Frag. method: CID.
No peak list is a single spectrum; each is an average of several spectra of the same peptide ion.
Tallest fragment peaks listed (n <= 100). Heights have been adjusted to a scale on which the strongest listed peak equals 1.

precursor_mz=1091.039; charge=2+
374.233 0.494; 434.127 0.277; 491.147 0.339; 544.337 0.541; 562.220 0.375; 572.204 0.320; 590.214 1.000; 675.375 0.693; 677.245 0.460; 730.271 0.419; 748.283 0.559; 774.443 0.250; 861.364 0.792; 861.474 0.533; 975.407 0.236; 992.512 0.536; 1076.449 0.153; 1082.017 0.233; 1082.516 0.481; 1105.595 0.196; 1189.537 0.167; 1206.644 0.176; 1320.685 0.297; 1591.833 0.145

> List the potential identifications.
SGC[Carbamidomethyl]EGVSAINTIMSVMGINLK
Confidence: secure

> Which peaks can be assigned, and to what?
- 374.23: y3
- 434.13: b4
- 491.15: b5
- 544.34: y5
- 562.22: a6
- 572.20: b6-H2O
- 590.21: b6
- 675.38: y6
- 677.25: b7
- 730.27: b8-H2O
- 748.28: b8
- 774.44: y7
- 861.36: b9
- 861.47: y8
- 975.41: b10
- 992.51: y9
- 1076.45: b11
- 1082.02: prec-H2O++
- 1082.52: prec-NH3++
- 1105.60: y10
- 1189.54: b12
- 1206.64: y11
- 1320.69: y12
- 1591.83: y15